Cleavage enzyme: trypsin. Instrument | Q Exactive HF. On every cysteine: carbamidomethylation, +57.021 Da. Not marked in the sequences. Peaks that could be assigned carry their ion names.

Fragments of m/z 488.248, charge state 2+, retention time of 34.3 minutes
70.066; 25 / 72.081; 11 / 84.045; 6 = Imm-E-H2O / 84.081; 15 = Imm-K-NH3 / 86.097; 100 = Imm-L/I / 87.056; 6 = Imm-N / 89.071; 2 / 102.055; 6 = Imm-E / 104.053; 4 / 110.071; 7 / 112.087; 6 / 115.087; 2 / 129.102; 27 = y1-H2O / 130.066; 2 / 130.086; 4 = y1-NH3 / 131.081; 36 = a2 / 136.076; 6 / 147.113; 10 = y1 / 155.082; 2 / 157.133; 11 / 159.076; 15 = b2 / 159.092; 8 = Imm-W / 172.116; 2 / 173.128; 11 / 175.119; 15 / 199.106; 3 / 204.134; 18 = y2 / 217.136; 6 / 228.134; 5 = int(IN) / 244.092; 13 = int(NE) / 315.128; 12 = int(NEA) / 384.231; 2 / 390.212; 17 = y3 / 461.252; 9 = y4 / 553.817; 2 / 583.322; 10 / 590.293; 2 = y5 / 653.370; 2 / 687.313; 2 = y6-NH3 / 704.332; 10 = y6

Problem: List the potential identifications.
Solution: SAINEAWGK (near certain, 99%)